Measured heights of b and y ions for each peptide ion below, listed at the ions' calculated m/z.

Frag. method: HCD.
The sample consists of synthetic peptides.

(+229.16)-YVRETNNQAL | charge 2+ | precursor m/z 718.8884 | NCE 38
132.102 / 10.00 = y1
203.139 / 10.00 = y2
393.234 / 15.00 = b1
492.302 / 17.00 = b2
496.772 / 12.00 = b6++
553.793 / 37.01 = b7++
617.823 / 100.00 = b8++
648.403 / 3.00 = b3
653.341 / 39.99 = b9++
878.493 / 3.00 = b5
992.536 / 5.00 = b6
1044.543 / 7.00 = y9
1106.579 / 12.00 = b7
1234.638 / 4.00 = b8

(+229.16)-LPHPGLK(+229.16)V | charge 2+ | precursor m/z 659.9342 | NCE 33
343.254 / 100.00 = b1
371.755 / 5.00 = y5++
440.307 / 5.00 = b2
475.344 / 7.00 = y2
488.811 / 33.01 = y7++
577.366 / 31.01 = b3
588.428 / 5.00 = y3
601.395 / 13.00 = b7++
645.450 / 7.00 = y4
742.502 / 89.99 = y5
844.524 / 3.00 = b6
879.561 / 5.00 = y6
976.614 / 70.02 = y7

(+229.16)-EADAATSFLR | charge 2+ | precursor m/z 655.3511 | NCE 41
175.119 / 97.02 = y1
288.203 / 11.00 = y2
359.213 / 39.99 = b1
430.250 / 16.00 = b2
435.271 / 8.00 = y3
522.303 / 10.00 = y4
545.277 / 87.99 = b3
616.314 / 60.01 = b4
623.351 / 8.00 = y5
687.351 / 48.00 = b5
694.388 / 11.00 = y6
765.425 / 100.00 = y7
788.399 / 25.00 = b6
875.431 / 38.99 = b7
880.452 / 15.00 = y8
951.489 / 37.99 = y9
1022.499 / 10.00 = b8

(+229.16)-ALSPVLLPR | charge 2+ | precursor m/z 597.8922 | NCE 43
175.119 / 26.00 = y1
272.172 / 54.98 = y2
301.207 / 50.00 = b1
385.256 / 9.00 = y3
414.291 / 36.01 = b2
498.340 / 9.00 = y4
501.323 / 75.98 = b3
597.408 / 7.00 = y5
694.461 / 24.00 = y6
697.445 / 100.00 = b5
781.493 / 20.00 = y7
810.529 / 50.98 = b6
894.577 / 18.01 = y8
923.613 / 6.00 = b7

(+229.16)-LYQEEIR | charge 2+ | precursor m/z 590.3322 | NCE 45
175.119 / 100.00 = y1
288.203 / 73.00 = y2
343.254 / 52.98 = b1
417.246 / 12.00 = y3
506.318 / 49.00 = b2
546.288 / 3.00 = y4
634.376 / 37.99 = b3
674.347 / 6.00 = y5
763.419 / 33.01 = b4
837.410 / 11.00 = y6
892.461 / 9.00 = b5